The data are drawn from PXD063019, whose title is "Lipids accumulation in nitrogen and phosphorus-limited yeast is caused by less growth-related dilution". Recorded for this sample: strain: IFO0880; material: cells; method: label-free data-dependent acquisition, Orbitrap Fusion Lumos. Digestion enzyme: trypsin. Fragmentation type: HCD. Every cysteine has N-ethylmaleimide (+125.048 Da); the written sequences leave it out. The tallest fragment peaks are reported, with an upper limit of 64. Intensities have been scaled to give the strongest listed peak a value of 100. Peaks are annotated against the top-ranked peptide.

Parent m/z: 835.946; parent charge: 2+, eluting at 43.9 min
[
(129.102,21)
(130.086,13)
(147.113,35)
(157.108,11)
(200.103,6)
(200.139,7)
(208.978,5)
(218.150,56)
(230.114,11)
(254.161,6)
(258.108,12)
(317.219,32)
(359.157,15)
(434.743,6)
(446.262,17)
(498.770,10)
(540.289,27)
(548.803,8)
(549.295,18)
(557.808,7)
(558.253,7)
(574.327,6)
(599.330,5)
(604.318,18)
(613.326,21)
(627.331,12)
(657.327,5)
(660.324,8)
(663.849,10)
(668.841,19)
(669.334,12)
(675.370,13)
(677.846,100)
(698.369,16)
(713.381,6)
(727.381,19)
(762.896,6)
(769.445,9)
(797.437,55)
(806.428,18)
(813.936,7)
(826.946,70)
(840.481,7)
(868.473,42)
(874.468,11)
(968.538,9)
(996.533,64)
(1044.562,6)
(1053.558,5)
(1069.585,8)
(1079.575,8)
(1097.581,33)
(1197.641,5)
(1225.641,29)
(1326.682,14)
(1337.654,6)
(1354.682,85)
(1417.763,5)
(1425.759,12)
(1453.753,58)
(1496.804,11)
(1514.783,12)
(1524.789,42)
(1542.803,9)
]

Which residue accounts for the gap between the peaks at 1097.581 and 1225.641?
The observed gap, 128.060, agrees with the residue mass of glutamine (Q), 128.059.

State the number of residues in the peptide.
15 residues long.

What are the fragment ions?
147.11 = y1 | 218.15 = y2 | 317.22 = y3 | 446.26 = y4 | 574.33 = y5 | 675.37 = y6 | 874.47 = y8 | 1514.78 = y14 | 254.16 = b2 | 627.33 = b5 | 698.37 = b6 | 797.44 = b7 | 868.47 = b8 | 434.74 = b8^2 | 996.53 = b9 | 498.77 = b9^2 | 1097.58 = b10 | 549.30 = b10^2 | 1225.64 = b11 | 613.33 = b11^2 | 1354.68 = b12 | 677.85 = b12^2 | 1453.75 = b13 | 727.38 = b13^2 | 1524.79 = b14 | 762.90 = b14^2 | 129.10 = y1-H2O | 130.09 = y1-NH3 | 200.14 = y2-H2O | 1079.58 = b10-H2O | 540.29 = b10-H2O^2 | 604.32 = b11-H2O^2 | 1337.65 = b12-NH3 | 668.84 = b12-H2O^2 | 669.33 = b12-NH3^2 | 769.45 = a7 | 840.48 = a8 | 968.54 = a9 | 1069.59 = a10 | 1197.64 = a11 | 1326.68 = a12 | 1425.76 = a13 | 1496.80 = a14 | 826.95 = prec-H2O^2 | 200.10 = internal AQ | 230.11 = internal QT | 258.11 = internal QE | 359.16 = internal TQE

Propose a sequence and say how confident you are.
RPLMEAVAQTQEVAK
P(correct): 99%
Not ruled out: none